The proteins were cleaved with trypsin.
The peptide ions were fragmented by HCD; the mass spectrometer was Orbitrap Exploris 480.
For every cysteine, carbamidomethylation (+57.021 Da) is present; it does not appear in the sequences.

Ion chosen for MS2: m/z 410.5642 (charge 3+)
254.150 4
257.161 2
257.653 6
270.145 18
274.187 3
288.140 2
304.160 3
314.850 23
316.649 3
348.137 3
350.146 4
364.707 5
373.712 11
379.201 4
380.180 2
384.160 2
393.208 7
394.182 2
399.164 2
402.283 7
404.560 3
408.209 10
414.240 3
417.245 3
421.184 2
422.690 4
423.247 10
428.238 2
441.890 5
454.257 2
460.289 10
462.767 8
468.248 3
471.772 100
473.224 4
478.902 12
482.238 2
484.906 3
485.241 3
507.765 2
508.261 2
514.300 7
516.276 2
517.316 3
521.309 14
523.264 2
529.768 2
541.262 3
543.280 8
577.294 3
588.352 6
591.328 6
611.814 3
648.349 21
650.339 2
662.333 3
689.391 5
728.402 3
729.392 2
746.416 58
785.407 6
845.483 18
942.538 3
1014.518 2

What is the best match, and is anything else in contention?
{"STVPVGTADKVR": "90%"}

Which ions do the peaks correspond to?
{"471.77": "y9++", "746.42": "y7", "314.85": "y9+++", "845.48": "y8", "270.15": "b3-H2O", "521.31": "y10++", "373.71": "y7++", "423.25": "y8++", "462.77": "y9-H2O++", "402.28": "y3", "588.35": "y5", "689.39": "y6", "364.71": "y7-H2O++", "254.15": "int PVG", "517.32": "y4", "728.40": "y7-H2O", "404.56": "precursor-H2O+++", "414.24": "y8-H2O++", "541.26": "int PVGTAD", "274.19": "y2", "942.54": "y9", "729.39": "y7-NH3", "257.16": "y2-NH3"}
Another precursor seems to contribute: AIETHATQHGMSVVR (4+, m/z 409.96): y4 460.29, y5 591.33, y6 648.35, y7 785.41, y9 1014.52